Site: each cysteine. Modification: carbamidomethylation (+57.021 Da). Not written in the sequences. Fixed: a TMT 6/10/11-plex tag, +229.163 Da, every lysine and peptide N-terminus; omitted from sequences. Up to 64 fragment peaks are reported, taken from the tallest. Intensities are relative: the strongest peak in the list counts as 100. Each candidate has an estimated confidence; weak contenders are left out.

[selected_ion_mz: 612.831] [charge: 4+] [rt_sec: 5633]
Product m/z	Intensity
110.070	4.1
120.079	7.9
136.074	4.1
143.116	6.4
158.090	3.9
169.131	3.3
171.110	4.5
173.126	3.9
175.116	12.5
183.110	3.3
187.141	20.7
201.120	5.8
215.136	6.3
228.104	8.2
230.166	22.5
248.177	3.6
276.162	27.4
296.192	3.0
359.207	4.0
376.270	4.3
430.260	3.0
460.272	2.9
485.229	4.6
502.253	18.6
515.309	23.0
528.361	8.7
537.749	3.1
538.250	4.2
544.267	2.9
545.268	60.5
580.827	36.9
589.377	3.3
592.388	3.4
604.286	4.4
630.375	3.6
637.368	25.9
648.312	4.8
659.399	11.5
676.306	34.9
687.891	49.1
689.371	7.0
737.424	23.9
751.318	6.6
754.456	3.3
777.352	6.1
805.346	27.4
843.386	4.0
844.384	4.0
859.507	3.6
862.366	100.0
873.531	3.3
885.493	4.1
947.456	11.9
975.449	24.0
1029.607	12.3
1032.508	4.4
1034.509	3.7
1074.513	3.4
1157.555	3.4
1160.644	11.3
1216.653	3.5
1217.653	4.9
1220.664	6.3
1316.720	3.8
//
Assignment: EAN[Deamidated]MEGIVTIMGLKPETR (0.98)
Mods: deamidation on N3; Molecular formula: C100[13C]8H184N24[15N]2O33S2; Monoisotopic mass: 2447.3170 Da; Backbone bonds with an ion: 14 of 17; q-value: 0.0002; Taxon: Mus musculus; Observed mass: 2447.295 Da; Residues the ladder does not order: A2-N3, G12-L13, P15-E16
Annotated peaks: 143.12: internal-GI-CO | 158.09: y1-NH3 | 171.11: internal-GI | 173.13: internal-VT-CO | 175.12: y1 | 183.11: internal-VT-H2O | 187.14: internal-TI-CO | 201.12: internal-VT | 215.14: internal-TI | 230.17: whole tag | 276.16: y2 | 359.21: b1 | 430.26: y5(2+) | 485.23: y4-NH3 | 502.25: y4 | 515.31: y7(2+) | 528.36: internal-GLK | 545.27: b3 | 580.83: y8(2+) | 637.37: y9(2+) | 648.31: a4 | 659.40: internal-MGLK | 676.31: b4 | 687.89: y10(2+) | 737.42: y11(2+) | 777.35: a5 | 805.35: b5 | 859.51: y5 | 862.37: b6 | 947.46: a7 | 975.45: b7 | 1029.61: y7 | 1074.51: b8 | 1157.56: b9-H2O | 1160.64: y8

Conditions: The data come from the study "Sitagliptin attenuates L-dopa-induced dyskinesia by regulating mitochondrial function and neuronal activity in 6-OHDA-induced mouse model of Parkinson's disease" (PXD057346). Species: Mus musculus. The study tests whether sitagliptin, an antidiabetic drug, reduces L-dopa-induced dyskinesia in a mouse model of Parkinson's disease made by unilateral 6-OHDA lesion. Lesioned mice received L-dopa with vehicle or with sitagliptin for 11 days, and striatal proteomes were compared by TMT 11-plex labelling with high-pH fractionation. The proteins had been digested by trypsin. Instrument: Orbitrap Exploris 240, HCD.